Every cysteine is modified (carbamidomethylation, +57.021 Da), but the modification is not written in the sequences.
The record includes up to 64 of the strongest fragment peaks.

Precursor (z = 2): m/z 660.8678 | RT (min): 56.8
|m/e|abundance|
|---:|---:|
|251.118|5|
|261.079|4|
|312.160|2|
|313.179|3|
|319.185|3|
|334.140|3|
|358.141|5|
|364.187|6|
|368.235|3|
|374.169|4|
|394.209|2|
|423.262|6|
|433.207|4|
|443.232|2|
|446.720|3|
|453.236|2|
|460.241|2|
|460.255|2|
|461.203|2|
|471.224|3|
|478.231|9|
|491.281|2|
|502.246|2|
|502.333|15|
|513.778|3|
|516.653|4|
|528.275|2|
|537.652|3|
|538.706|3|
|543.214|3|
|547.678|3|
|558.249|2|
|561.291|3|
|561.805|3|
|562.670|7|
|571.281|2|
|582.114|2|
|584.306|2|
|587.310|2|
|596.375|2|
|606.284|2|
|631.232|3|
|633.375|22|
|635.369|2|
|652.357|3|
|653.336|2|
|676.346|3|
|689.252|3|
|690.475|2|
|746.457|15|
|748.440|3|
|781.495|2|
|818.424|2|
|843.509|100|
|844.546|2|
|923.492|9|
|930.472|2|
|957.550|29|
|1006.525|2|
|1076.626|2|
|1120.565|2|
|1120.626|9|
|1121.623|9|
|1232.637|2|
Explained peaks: 843.509 y7, 957.550 y8, 633.375 y5, 502.333 y4, 746.457 y6, 478.231 b4, 1121.623 y9 13C, 1120.626 y9, 364.187 b3, 652.357 p-17^2, 443.232 int. PLMT, 558.249 b5-17, 461.203 b4-17
Possible identities:
- TVYNPLMTLLR [secure, 99%]
Modified residues: none; Molecular formula: C60H101N15O16S; Calculated mass: 1319.7271 Da; Mass error: -4.6 ppm; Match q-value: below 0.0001; Protein's organism: Caulobacter vibrioides; Precursor neutral mass: 1319.721 Da; Cleavage: one end was not made by the enzyme; Order not shown by the fragments: T1-V2, T8-R11

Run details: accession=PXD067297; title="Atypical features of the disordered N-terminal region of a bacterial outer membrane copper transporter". Source species: Caulobacter vibrioides NA1000. Conditions of this sample: strain: NA1000; medium: PYE. The peptides come from proteins digested with trypsin. The spectra were recorded on timsTOF Pro.